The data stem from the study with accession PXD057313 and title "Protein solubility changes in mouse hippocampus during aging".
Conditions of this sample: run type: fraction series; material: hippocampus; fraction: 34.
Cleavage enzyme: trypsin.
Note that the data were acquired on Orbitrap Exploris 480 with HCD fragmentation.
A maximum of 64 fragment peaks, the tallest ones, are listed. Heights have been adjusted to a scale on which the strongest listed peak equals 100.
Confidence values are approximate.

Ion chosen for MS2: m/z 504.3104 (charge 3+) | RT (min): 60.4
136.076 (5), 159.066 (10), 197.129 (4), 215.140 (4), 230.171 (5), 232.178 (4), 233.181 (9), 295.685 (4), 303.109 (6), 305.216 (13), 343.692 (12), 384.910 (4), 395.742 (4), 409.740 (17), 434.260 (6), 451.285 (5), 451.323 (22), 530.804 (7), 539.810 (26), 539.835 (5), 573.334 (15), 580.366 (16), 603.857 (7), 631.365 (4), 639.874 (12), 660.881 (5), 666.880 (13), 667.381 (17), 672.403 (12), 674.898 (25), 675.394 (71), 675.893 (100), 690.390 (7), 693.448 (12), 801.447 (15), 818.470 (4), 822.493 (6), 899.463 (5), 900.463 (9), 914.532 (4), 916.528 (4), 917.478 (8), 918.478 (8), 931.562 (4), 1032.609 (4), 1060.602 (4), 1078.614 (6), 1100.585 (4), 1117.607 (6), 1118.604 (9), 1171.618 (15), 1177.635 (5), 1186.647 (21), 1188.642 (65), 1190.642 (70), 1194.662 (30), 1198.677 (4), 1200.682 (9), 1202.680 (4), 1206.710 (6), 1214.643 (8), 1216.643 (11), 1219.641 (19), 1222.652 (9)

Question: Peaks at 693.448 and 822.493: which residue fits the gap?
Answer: Between the peaks lies a gap of 129.045, matching glutamate (E), for which the residue mass is 129.043.

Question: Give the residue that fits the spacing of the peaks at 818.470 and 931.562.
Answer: A residue mass of 113.084, that of leucine or isoleucine (L/I), matches the observed gap of 113.092.

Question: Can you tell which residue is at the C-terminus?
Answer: Lysine [K].

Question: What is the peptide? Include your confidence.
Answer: {"[TMTpro]-ERVELEK[TMTpro]": "99%"}

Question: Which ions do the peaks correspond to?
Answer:
b(2)(2+) 295.685
cleaved tag 305.216
b(4)(2+) 409.740
b(1) 434.260
y(1) 451.323
b(6)(2+) 530.804
b(2)-17 573.334
y(2) 580.366
b(3)-17 672.403
y(3) 693.448
b(4)-17 801.447
b(4) 818.470
y(4) 822.493
b(5)-17 914.532
b(5) 931.562
a(6) 1032.609
b(6) 1060.602

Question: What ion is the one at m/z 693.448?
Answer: The identity of the m/z 693.448 peak is y(3): the last 3 residues (LEK), charge 1+.

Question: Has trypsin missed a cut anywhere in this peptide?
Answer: Yes, 1; the enzyme did not cut after R2.